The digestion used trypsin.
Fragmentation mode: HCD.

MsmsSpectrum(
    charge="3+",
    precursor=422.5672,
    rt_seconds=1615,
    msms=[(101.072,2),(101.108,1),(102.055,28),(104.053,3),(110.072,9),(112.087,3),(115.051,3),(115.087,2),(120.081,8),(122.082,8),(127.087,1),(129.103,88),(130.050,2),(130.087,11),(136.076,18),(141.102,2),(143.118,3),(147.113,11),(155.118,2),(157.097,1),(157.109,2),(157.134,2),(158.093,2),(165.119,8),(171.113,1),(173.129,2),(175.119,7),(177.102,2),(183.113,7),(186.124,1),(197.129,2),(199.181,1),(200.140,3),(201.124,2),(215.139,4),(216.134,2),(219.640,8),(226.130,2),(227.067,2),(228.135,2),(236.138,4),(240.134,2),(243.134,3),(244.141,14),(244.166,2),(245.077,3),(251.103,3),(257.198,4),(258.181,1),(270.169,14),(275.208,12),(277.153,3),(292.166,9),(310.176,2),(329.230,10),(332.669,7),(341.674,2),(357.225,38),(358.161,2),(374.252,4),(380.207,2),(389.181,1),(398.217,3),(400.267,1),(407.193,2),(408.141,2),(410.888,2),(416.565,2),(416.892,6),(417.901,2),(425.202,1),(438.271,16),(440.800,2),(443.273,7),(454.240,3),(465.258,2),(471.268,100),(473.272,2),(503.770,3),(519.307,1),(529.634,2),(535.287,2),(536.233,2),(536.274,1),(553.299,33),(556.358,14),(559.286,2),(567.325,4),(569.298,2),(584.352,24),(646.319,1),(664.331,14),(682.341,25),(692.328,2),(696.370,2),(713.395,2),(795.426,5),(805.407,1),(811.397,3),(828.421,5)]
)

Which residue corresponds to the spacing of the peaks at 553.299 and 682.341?
Subtraction gives 129.042, which matches the residue mass of glutamate (E) (129.043).

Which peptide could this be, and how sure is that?
RSLNLEDYKK, 99%

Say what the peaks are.
101.11 -> Imm-K, 102.06 -> Imm-E, 112.09 -> Imm-R-NH3, 129.10 -> y1-H2O, 130.09 -> y1-NH3, 136.08 -> Imm-Y, 147.11 -> y1, 173.13 -> int SL-CO, 183.11 -> int SL-H2O, 200.14 -> int LN-CO, 201.12 -> int SL, 215.14 -> int LE-CO, 219.64 -> y3^2+, 226.13 -> b2-H2O, 227.07 -> int ED-H2O, 228.14 -> int LN, 236.14 -> b4^2+, 243.13 -> int LE, 244.14 -> b2, 245.08 -> int ED, 257.20 -> y2-H2O, 258.18 -> y2-NH3, 275.21 -> y2, 277.15 -> y4^2+, 292.17 -> int YK, 329.23 -> a3, 332.67 -> y5-H2O^2+, 341.67 -> y5^2+, 357.23 -> b3, 358.16 -> int LED, 398.22 -> y6^2+, 407.19 -> int DYK, 408.14 -> int EDY, 416.57 -> precursor-H2O^3+, 416.89 -> precursor-NH3^3+, 438.27 -> y3, 443.27 -> a4, 454.24 -> b4-NH3, 471.27 -> b4, 535.29 -> y4-H2O, 536.23 -> int EDYK, 536.27 -> y4-NH3, 553.30 -> y4, 556.36 -> a5, 567.33 -> b5-NH3, 584.35 -> b5, 664.33 -> y5-H2O, 682.34 -> y5, 696.37 -> b6-NH3, 713.40 -> b6, 795.43 -> y6, 811.40 -> b7-NH3, 828.42 -> b7

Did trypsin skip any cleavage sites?
The sequence shows 2: after R1 and K9.

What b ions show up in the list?
b2, b3, b4, b5, b6 and b7.